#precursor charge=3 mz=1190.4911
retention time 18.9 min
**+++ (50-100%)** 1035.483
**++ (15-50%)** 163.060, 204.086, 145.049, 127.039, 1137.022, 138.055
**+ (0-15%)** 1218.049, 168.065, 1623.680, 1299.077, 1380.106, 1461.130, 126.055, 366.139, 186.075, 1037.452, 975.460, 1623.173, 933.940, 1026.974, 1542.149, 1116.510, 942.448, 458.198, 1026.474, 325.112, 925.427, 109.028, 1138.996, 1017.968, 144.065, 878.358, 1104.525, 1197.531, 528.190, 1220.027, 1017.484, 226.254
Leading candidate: ADRDQYELLC[+57.0215]LN[+1702.5813]NSR, high, 90%
Molecular formula: C140H229N27O78S
Cleavages seen: 3 of 14
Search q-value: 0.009
Precursor neutral mass: 3568.451 Da
Order not fixed by the main ion series: A1-D4, Q5-E7, C10-R15
Identified fragments: HexNAc fragment oxonium (138.055), HexNAc fragment oxonium (144.065), HexNAc-2H2O oxonium (168.065), HexNAc-H2O oxonium (186.075), HexNAc oxonium (204.086), HexHexNAc oxonium (366.139), b4 (458.198), Hex2HexNAc oxonium (528.190), b7 (878.358), Y0^2 (933.940), Y1^2 (1035.483), b9 (1104.525), Y2^2 (1137.022), Y3^2 (1218.049), Y4^2 (1299.077), Y5^2 (1380.106)

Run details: Protein digestion was performed with trypsin. The experiment used Orbitrap Exploris 480 as its mass spectrometer.